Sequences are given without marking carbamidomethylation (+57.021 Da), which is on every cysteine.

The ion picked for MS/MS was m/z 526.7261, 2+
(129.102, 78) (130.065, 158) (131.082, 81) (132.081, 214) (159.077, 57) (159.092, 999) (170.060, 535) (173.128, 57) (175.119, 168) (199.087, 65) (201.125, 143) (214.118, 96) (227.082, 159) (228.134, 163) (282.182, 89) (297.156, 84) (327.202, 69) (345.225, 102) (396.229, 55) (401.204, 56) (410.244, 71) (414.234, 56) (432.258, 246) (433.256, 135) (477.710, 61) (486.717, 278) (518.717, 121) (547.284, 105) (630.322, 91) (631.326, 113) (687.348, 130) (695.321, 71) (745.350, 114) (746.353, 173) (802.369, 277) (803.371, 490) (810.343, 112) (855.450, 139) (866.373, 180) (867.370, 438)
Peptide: WGDM(ox)DSGLR (99%)
Modified residues: oxidation on M4; Calculated monoisotopic mass: 1051.4393 Da; Precursor error: -1.6 ppm; Matched intensity: 33%; Bond coverage: 5 of 8; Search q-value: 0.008; Protein: Uncharacterized protein (RvY_01002-1, A0A1D1UES0); Residues: 208-216; Protein's organism: Ramazzottius varieornatus
Peak labels: 175.119 [y1], 345.225 [y3], 432.258 [y4], 547.284 [y5], 866.373 [y8], 630.322 [y6-CH4SO], 745.350 [y7-CH4SO], 802.369 [y8-CH4SO], 159.092 [Imm-W]

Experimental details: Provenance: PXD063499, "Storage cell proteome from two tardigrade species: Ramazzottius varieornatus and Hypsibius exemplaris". Species in the dataset: Ramazzottius varieornatus and Hypsibius exemplaris. Sample details: material: storage cells; treatment: starved 48 h. Proteolysis: trypsin. Spectra were recorded on Orbitrap Exploris 480 using HCD fragmentation.